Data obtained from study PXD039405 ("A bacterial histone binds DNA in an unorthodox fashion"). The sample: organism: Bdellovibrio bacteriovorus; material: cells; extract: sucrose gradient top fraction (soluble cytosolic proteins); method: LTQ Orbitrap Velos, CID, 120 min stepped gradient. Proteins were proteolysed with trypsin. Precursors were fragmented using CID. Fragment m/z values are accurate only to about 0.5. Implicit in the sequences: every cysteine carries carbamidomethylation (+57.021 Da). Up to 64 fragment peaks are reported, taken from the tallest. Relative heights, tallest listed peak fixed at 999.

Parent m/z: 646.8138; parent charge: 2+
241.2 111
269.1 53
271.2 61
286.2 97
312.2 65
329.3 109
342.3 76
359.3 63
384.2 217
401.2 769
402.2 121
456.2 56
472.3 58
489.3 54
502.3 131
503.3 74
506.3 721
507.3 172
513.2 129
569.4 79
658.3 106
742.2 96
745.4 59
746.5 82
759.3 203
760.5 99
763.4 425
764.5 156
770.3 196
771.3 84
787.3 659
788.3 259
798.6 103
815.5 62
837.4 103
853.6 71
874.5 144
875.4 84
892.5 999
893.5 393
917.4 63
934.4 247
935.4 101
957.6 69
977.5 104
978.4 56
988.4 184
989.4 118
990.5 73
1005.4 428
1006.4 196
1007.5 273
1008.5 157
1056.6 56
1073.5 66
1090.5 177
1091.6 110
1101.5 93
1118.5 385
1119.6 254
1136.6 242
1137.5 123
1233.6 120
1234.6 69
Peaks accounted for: 269.1 -> b2-NH3, 271.2 -> y2-NH3, 286.2 -> b2, 342.3 -> y3-NH3, 359.3 -> y3, 384.2 -> b3-NH3, 401.2 -> b3, 402.2 -> b3 isotope, 489.3 -> y4-NH3, 502.3 -> a4, 506.3 -> y4, 507.3 -> y4 isotope, 513.2 -> b4-NH3, 658.3 -> b5, 745.4 -> y6-H2O, 759.3 -> a6, 763.4 -> y6, 764.5 -> y6 isotope, 770.3 -> b6-NH3, 771.3 -> b6-NH3 isotope, 787.3 -> b6, 788.3 -> b6 isotope, 874.5 -> y7-H2O, 892.5 -> y7, 893.5 -> y7 isotope, 917.4 -> b7-NH3, 934.4 -> b7, 935.4 -> b7 isotope, 977.5 -> a8, 988.4 -> b8-NH3, 989.4 -> b8-NH3 isotope, 1005.4 -> b8, 1006.4 -> b8 isotope, 1007.5 -> y8, 1008.5 -> y8 isotope, 1090.5 -> a9, 1101.5 -> b9-NH3, 1118.5 -> b9, 1119.6 -> b9 isotope, 1136.6 -> y9, 1137.5 -> y9 isotope
Leading candidate: REDEQEFALR
Confidence: 0.99
PTMs: none
Calculated monoisotopic mass: 1291.6157 Da
Error: -2.0 ppm
Intensity explained: 84%
Cleavages seen: 9 of 9
Protein match: GTP cyclohydrolase FolE2 (folE2, Q6MKE9)